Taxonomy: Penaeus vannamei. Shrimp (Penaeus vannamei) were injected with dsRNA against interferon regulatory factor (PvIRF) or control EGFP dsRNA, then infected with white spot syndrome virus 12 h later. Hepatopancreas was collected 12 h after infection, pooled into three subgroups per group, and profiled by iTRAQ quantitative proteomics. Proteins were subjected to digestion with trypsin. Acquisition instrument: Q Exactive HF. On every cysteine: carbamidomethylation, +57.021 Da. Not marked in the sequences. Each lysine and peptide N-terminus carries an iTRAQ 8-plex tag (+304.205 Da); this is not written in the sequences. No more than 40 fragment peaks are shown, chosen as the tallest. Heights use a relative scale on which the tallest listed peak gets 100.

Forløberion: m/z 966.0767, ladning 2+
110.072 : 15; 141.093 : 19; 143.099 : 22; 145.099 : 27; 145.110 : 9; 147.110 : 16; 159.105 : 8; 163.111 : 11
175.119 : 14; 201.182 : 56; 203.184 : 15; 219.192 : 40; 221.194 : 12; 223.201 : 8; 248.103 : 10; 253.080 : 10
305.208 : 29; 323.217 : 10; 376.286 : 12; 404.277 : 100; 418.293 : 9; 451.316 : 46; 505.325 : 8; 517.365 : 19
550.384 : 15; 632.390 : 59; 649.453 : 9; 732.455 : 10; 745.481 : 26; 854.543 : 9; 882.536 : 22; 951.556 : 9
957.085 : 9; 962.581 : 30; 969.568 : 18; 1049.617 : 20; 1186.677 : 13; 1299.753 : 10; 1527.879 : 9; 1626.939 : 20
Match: VIDLHSPSEVVK
Estimated confidence: 99%
PTMs: only the fixed ones | Calculated monoisotopic mass: 1930.1349 Da | Matched intensity: 55% | Backbone bonds with an ion: 9 of 11 | From protein: Small ribosomal subunit protein uS10 (C7M84_008105, A0A3R7M5H8) | Position in protein: 98-109 | Species: Penaeus vannamei | Observed mass: 1930.139 Da | Order not shown by the fragments: P7-E9
Fragment annotation: 451.32 (y1+ +K) | 550.38 (y2+ +V) | 649.45 (y3+ +V) | 962.58 (y6+ +PSE) | 1049.62 (y7+ +S) | 1186.68 (y8+ +H) | 1299.75 (y9+ +L) | 1527.88 (y11+ +ID) | 404.28 (b1+ +V) | 517.37 (b2+ +I) | 632.39 (b3+ +D) | 745.48 (b4+ +L) | 882.54 (b5+ +H) | 969.57 (b6+ +S) | 951.56 (b6-H2O+) | 376.29 (a1+) | 854.54 (a5+) | 957.09 (precursor-H2O++) | 110.07 (H immonium)